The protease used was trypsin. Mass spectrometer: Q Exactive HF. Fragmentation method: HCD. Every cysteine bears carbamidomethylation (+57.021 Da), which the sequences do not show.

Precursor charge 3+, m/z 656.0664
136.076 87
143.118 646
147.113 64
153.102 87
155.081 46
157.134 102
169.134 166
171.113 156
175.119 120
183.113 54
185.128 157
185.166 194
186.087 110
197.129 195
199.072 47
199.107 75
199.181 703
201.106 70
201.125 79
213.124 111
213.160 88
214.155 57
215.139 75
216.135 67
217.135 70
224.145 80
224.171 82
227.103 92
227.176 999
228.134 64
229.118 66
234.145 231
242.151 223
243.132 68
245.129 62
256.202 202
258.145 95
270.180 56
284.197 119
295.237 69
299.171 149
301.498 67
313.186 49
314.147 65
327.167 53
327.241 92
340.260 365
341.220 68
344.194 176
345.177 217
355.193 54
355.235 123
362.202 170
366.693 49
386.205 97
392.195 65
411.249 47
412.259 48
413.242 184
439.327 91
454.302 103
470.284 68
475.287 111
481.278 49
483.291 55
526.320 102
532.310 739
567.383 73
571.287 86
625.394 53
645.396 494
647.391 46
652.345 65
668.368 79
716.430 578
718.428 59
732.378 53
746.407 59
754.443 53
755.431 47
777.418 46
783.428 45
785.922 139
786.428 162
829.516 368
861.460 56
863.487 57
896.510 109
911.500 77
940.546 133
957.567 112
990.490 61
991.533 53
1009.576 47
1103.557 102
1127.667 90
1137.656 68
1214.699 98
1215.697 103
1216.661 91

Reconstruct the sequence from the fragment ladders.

Precursor (3+) at m/z 656.0664: neutral mass 1965.177 Da.

y ladder (C-terminus first), start = water + proton (19.018):
y1 147.113: +128.095 = K
y2 234.145: +87.032 = S
y3 362.202: +128.057 = Q
y4 475.287: +113.085 = L/I
y5 532.310: +57.023 = G
y6 645.396: +113.086 = L/I
y7 716.430: +71.034 = A
y8 829.516: +113.086 = L/I
y9 957.567: +128.051 = Q
y11 1127.667: +170.100 = a gap (could be A + V, or G + L/I, in either order)
y12 1214.699: +87.032 = S
From the last y ion to the intact peptide (MH+): 751.49 = a stretch of undetermined residues

b series, N-terminal end first, starting from the mass of a proton (1.007):
b2 227.176: +226.169 = a mass that would fit L/I + L/I
b3 340.260: +113.084 = L/I
b4 439.327: +99.067 = V
b? 567.383: +128.056 = a gap (could be Q, or A + G, in either order)
b? 896.510: +329.127 = a stretch of undetermined residues
b? 1137.656: +241.146 = a gap (could be L/I + Q, in either order)

Across the two ladders, b 567.383 to the complement of y 1214.699: 185.11 = a gap (could be G + K, in either order)
Across the two ladders, b 896.510 to the complement of y 1127.667: 56.99 = G
Across the two ladders, b 896.510 to the complement of y 957.567: 113.11 = L/I

So far the sequence reads [226.169 Da]LV[128.056 Da][185.11 Da]SGLQLALGLQSK, with masses in place of the unread parts. L = Leu or Ile.

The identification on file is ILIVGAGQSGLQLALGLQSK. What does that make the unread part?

226.169: IL, 226.168 by calculation
128.056: GA, 128.059 by calculation
185.11: GQ, 185.080 by calculation
Whole peptide: calculated 1965.162 Da, measured 1965.177.

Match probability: 0.99
What each peak is: 143.118: internal GL-CO | 147.113: y1 | 157.134: internal LA-CO | 171.113: internal GL | 185.128: internal LA | 185.166: internal IV-CO | 186.087: internal GQ | 199.181: a2 | 213.160: internal IV | 214.155: internal LQ-CO | 216.135: y2-H2O | 227.176: b2 | 228.134: internal VGA | 234.145: y2 | 242.151: internal LQ | 258.145: y5-NH3++ | 270.180: internal IVG | 284.197: internal LGL | 299.171: internal GLQ | 313.186: internal QLA | 314.147: internal GAGQ | 340.260: b3 | 341.220: internal IVGA | 344.194: y3-H2O | 345.177: y3-NH3 | 355.235: internal LQL | 362.202: y3 | 386.205: internal QSGL | 439.327: b4 | 470.284: y9-H2O++ | 475.287: y4 | 532.310: y5 | 567.383: b6 | 645.396: y6 | 716.430: y7 | 755.431: y16-H2O++ | 829.516: y8 | 896.510: b10 | 940.546: y9-NH3 | 957.567: y9 | 1127.667: y11 | 1137.656: b12 | 1214.699: y12 | 1215.697: y12 M+1